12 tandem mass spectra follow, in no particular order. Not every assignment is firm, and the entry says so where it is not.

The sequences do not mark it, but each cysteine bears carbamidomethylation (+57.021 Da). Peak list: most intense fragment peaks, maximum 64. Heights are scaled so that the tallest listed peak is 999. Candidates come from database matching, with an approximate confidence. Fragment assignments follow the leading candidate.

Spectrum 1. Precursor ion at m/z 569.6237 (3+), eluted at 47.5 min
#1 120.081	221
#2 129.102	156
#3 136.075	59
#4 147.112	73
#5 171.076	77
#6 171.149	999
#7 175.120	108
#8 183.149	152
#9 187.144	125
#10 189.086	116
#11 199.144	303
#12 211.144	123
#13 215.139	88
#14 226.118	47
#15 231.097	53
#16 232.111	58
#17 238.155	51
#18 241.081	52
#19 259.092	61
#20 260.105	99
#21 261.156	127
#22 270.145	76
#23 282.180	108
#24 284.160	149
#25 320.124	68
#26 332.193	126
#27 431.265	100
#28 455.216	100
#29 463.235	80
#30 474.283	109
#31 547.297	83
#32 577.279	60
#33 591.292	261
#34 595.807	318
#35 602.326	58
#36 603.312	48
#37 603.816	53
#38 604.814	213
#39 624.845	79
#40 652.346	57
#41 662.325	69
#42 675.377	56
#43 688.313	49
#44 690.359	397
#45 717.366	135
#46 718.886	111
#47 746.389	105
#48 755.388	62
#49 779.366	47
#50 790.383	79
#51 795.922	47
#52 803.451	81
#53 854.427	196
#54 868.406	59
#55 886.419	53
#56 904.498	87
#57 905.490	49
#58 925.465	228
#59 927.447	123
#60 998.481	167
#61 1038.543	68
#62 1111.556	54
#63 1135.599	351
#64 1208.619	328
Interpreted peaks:
mz,ion
147.11,y1 +K
261.16,y2 +N
332.19,y3 +A
431.27,y4 +V
591.29,y5 +C
690.36,y6 +V
803.45,y7 +I
904.50,y8 +T
259.09,b2 +EE
129.10,y1-H2O
241.08,b2-H2O
455.22,b4-H2O
886.42,b9-H2O
231.10,a2
Top hit: EELTTGTATIVCVANK
Conf.: very high
Modified residues: only the fixed ones
Calculated mass: 1705.8557 Da
Mass error: -3.7 ppm
Cleavages seen: 9 of 15
Measured neutral mass: 1705.849 Da
Order not shown by the fragments: L3-A8

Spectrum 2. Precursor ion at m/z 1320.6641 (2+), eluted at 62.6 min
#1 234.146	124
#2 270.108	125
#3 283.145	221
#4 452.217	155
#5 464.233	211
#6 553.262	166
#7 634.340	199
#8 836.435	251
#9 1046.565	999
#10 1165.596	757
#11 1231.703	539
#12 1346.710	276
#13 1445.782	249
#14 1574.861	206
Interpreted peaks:
mz,ion
234.15,y2 +SK
464.23,y4 +ET
634.34,y6 +GI
836.44,y8 +TT
1046.57,y10 +PL
1231.70,y12 +GK
1346.71,y13 +D
1445.78,y14 +V
1165.60,y22++
283.15,a2
270.11,internal PDG
Top hit: YFPDGTVTWQVDGKPLTTGIETSK
Conf.: high
Modified residues: none
Calculated mass: 2639.3119 Da
Mass error: +0.7 ppm
Cleavages seen: 9 of 23
Measured neutral mass: 2639.314 Da
Order not shown by the fragments: Y1-F2, P3-Q10, G13-K14, P15-L16, G19-I20, E21-T22, S23-K24

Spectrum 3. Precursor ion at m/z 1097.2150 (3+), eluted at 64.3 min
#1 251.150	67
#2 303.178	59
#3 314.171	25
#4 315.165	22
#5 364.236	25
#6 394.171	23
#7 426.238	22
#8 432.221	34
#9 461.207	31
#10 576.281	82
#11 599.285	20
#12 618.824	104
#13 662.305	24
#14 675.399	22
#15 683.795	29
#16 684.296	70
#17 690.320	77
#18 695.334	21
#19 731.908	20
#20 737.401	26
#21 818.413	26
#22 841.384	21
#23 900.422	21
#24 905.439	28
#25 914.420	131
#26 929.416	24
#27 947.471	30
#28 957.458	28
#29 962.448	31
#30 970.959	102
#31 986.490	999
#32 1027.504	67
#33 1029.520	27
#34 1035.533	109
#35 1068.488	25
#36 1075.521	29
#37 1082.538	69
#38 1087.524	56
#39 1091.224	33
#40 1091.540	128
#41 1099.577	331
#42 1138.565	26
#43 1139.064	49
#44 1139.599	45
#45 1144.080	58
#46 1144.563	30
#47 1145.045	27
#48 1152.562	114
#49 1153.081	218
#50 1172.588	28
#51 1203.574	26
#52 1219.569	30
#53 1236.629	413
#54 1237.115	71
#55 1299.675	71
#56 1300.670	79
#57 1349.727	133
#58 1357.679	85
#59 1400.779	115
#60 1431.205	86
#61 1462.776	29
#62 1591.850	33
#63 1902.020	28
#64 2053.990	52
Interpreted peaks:
mz,ion
303.18,y2 +QR
432.22,y3 +E
662.31,y5 +TE
986.49,y8 +PNL
1099.58,y9 +L
1236.63,y10 +H
618.82,y10++
1349.73,y11 +L
1462.78,y12 +I
731.91,y12++
1591.85,y13 +E
1300.67,y21++
1357.68,y22++ +N
1431.21,y23++ +F
576.28,b5
690.32,b6 +N
818.41,b7 +K
947.47,b8 +E
1075.52,b9 +Q
1203.57,b10 +Q
914.42,b15++
970.96,b16++ +I
2053.99,b17 +L
1027.50,b17++
1152.56,b19++ +HL
1082.54,y9-NH3
1035.53,y17-NH3++
841.38,b14-NH3++
962.45,b16-NH3++
1087.52,b18-NH3++
1144.08,b19-NH3++
1091.22,p-H2O+++
1091.54,p-NH3+++
251.15,internal LH
364.24,internal ILH
426.24,internal PNLT
Top hit: ADNKFNKEQQNAFYEILHLPNLTEEQR
Conf.: very high
Modified residues: none
Calculated mass: 3288.6164 Da
Mass error: +2.1 ppm
Cleavages seen: 16 of 26
Measured neutral mass: 3288.623 Da
Order not shown by the fragments: A1-K4, N11-Y14, P20-L22, T23-E24, Q26-R27

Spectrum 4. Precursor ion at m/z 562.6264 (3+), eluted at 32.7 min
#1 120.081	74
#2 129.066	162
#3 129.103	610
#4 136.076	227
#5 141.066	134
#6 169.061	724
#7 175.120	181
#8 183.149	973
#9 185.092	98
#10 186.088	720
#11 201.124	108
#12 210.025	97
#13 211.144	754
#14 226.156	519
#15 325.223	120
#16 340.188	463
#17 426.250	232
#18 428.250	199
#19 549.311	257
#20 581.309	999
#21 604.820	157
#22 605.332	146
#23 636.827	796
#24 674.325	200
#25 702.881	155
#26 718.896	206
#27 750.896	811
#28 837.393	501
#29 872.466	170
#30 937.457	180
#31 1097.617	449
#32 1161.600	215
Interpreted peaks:
mz,ion
175.12,y1 +R
426.25,y4 +GPP
674.33,y6 +TM(+15.99)
837.39,y7 +Y
1161.60,y10 +PKV
581.31,y10++
750.90,y13++ +PLE
186.09,b2 +GQ
872.47,y8-CH4SO
1097.62,y10-CH4SO
549.31,y10-CH4SO++
636.83,y11-H2O++
718.90,y13-CH4SO++
169.06,b2-NH3
183.15,internal PL-CO
211.14,internal PL
226.16,internal PK
325.22,internal PKV
340.19,internal PLE
136.08,immonium Y
Top hit: GQPLEPKVYTM(+15.99)GPPR
Conf.: high
Modified residues: oxidation on M11
Calculated mass: 1684.8607 Da
Mass error: -2.0 ppm
Cleavages seen: 6 of 14
Measured neutral mass: 1684.857 Da
Order not shown by the fragments: G1-Q2, P3-E5, P6-V8, T10-M11, G12-P14

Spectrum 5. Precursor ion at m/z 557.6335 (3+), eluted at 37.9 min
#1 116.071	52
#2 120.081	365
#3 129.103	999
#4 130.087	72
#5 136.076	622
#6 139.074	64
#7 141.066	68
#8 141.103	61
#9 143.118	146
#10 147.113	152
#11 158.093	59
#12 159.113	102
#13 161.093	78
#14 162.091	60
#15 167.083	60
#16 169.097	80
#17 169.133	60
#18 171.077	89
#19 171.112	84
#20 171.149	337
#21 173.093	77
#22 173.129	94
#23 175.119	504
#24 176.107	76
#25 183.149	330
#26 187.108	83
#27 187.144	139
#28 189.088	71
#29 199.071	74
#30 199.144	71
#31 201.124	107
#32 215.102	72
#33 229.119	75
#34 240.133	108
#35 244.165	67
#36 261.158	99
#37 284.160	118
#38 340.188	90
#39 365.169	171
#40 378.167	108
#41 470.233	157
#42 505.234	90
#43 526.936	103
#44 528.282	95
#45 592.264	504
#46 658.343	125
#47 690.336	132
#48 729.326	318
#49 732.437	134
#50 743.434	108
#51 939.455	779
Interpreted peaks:
mz,ion
175.12,y1 +R
505.23,y4 +SQD
592.26,y5 +S
729.33,y6 +H
365.17,y6++
939.46,y8 +PL
470.23,y8++
732.44,b6
158.09,y1-NH3
340.19,b3-NH3
378.17,internal DVY
136.08,immonium Y
Top hit: KIDVYLPLHSSQDR
Conf.: high
Modified residues: none
Calculated mass: 1669.8788 Da
Mass error: -0.1 ppm
Cleavages seen: 5 of 13
Measured neutral mass: 1669.879 Da
Order not shown by the fragments: K1-L6, P7-L8, S11-D13

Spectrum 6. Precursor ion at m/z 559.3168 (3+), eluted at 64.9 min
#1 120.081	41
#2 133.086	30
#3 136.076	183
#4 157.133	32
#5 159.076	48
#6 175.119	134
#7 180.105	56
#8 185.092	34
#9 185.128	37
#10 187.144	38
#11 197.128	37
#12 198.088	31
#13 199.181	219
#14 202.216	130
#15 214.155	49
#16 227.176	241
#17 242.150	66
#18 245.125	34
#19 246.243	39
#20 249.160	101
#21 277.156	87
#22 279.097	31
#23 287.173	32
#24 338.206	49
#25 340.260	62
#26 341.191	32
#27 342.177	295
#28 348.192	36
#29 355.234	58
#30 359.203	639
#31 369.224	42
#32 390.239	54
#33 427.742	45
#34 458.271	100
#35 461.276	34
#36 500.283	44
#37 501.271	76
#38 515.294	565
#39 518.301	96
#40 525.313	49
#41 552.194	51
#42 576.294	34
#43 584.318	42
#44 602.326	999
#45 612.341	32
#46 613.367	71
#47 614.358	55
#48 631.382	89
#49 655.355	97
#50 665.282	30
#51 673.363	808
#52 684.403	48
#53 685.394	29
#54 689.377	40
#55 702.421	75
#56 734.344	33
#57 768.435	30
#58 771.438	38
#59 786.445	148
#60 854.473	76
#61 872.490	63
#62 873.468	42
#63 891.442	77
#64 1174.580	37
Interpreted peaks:
mz,ion
175.12,y1 +R
359.20,y3 +PS
180.11,y3++
458.27,y4 +V
515.29,y5 +G
602.33,y6 +S
227.18,b2 +LL
340.26,b3 +I
245.13,y2-NH3
341.19,y3-H2O
342.18,y3-NH3
584.32,y6-H2O
199.18,a2
159.08,internal AS
185.09,internal PS
197.13,internal VP
214.16,internal LQ-CO
242.15,internal LQ
249.16,internal IY-CO
277.16,internal IY
348.19,internal IYA
390.24,internal LIY
461.28,internal LIYA
136.08,immonium Y
Top hit: LLIYAASTLQSGVPSR
Conf.: high
Modified residues: none
Calculated mass: 1674.9305 Da
Mass error: -1.1 ppm
Cleavages seen: 7 of 15
Measured neutral mass: 1674.929 Da
Order not shown by the fragments: Y4-Q10, P14-S15

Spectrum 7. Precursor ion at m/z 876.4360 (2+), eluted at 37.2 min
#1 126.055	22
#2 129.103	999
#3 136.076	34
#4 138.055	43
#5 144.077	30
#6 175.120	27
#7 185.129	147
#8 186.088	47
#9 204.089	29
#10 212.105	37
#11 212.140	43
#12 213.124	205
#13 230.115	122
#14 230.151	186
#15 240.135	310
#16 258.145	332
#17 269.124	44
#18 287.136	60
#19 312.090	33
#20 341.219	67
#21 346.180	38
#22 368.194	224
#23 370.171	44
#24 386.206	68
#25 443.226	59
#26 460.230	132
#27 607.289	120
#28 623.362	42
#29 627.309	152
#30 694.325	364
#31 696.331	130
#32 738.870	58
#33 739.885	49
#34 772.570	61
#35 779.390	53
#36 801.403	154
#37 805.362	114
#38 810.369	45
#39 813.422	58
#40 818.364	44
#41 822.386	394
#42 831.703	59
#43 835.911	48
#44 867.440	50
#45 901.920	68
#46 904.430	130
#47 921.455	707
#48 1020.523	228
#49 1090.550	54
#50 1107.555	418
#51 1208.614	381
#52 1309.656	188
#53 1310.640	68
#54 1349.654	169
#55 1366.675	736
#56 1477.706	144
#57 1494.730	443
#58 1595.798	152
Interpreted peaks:
mz,ion
1309.66,y11
1366.68,y12 +G
1494.73,y13 +Q
258.15,b2 +KE
386.21,b3 +Q
443.23,b4 +G
738.87,b13++
129.10,y1-H2O
1349.65,y12-NH3
1477.71,y13-NH3
240.14,b2-H2O
368.19,b3-H2O
813.42,b7-H2O
230.15,a2
867.44,p-H2O++
Top hit: KEQGKLM(+15.99)GMNEITEK
Conf.: moderate
Other contenders: KEQGKLMGM(+15.99)NEITEK, very low
Same sequence; the site is what is uncertain.
Measured neutral mass: 1750.857 Da

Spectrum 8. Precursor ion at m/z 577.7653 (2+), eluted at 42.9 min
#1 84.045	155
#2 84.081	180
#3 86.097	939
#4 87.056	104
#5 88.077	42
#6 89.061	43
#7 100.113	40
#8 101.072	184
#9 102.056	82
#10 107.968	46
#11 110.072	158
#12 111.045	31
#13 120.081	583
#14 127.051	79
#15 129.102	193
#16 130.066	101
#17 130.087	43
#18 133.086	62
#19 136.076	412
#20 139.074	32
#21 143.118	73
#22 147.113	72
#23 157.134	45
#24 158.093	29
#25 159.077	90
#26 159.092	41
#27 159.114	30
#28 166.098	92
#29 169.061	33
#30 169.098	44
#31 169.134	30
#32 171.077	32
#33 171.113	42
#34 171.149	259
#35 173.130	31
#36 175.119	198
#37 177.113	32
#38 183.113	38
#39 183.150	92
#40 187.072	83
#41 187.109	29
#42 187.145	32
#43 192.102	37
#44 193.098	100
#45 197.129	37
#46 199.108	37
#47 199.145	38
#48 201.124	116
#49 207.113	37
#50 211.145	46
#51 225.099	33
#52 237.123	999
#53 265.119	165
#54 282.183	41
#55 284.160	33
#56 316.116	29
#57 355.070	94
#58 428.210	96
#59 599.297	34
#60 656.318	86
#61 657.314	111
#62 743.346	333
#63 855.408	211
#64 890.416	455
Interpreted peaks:
mz,ion
175.12,y1 +R
599.30,y4 +NYF
656.32,y5 +G
743.35,y6 +S
890.42,y7 +F
265.12,b2 +TY
158.09,y1-NH3
237.12,a2
87.06,immonium N
120.08,immonium F
136.08,immonium Y
Top hit: TYFSGNYFR
Conf.: high
Modified residues: none
Calculated mass: 1153.5193 Da
Mass error: -2.8 ppm
Cleavages seen: 5 of 8
Measured neutral mass: 1153.516 Da
Order not shown by the fragments: T1-Y2, N6-F8

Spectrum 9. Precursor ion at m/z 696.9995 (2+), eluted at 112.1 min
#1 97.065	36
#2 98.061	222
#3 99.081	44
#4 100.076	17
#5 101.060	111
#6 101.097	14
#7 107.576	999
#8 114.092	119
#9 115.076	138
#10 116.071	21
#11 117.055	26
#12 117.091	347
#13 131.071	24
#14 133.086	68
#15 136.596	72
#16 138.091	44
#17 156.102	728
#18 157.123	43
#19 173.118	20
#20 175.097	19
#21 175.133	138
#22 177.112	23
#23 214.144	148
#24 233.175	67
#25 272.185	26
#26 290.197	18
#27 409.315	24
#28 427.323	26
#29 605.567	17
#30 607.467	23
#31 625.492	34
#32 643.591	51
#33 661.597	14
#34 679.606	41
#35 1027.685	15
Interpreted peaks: no ion series assigned
Top hit: unknown
Measured neutral mass: 1391.984 Da

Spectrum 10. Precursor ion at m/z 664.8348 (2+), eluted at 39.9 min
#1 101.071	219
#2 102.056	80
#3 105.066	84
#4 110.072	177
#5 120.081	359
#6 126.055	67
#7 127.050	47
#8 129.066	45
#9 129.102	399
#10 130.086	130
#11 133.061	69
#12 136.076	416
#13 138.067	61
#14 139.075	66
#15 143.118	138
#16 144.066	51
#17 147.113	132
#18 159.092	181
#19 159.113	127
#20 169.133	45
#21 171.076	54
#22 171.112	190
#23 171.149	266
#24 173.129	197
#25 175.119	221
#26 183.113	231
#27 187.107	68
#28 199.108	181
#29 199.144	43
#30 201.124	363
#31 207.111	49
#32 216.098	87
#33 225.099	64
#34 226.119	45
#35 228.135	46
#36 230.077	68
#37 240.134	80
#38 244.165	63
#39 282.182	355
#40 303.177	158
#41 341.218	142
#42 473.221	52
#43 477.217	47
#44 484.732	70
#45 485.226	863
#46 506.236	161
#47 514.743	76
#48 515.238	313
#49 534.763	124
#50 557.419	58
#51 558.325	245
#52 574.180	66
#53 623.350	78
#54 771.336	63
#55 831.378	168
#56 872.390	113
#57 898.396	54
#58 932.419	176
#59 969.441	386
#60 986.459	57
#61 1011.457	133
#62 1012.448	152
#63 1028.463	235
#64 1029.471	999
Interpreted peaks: no ion series assigned
Top hit: no peptide assigned
Measured neutral mass: 1327.655 Da

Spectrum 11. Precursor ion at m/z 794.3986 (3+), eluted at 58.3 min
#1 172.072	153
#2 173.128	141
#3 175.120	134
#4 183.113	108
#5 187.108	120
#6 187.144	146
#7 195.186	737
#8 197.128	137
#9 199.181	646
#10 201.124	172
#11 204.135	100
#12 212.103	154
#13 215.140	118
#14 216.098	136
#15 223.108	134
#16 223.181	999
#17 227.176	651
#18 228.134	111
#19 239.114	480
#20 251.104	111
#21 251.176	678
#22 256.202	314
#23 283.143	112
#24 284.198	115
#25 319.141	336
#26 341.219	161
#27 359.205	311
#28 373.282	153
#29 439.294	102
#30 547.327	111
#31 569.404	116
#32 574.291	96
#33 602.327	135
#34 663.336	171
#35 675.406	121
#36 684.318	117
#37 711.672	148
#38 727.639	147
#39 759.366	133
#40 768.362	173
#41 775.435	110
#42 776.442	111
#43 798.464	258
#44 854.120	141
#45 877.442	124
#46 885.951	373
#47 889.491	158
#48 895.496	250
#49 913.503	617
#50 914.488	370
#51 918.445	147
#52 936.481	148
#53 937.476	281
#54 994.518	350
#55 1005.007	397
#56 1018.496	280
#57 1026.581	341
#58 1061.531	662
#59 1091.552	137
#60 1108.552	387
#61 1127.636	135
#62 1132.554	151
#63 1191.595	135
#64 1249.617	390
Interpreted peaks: no ion series assigned
Top hit: none found
Measured neutral mass: 2380.174 Da

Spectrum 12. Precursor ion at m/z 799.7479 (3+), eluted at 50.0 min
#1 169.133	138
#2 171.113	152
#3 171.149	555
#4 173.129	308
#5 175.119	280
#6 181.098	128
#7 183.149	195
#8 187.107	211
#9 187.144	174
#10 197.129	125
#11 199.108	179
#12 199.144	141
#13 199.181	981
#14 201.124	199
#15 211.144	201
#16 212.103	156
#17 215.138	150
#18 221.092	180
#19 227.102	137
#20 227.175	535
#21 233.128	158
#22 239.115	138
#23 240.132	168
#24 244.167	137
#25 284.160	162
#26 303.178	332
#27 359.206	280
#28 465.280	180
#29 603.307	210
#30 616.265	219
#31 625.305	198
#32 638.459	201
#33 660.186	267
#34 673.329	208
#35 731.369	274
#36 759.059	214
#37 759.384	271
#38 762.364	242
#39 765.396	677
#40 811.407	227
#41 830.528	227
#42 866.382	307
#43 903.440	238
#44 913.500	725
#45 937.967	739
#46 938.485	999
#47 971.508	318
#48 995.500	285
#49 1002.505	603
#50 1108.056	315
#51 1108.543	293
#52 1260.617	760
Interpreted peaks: no ion series assigned
Top hit: no reliable match
Measured neutral mass: 2396.222 Da

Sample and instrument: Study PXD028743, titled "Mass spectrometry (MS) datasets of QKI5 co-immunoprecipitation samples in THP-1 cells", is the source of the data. The sample comes from Homo sapiens. Sample conditions: strain: THP-1; material: nuclear lysate; treatment: IgG control immunoprecipitation. Peptides were generated by digestion with trypsin. Recorded with HCD fragmentation (instrument: Q Exactive).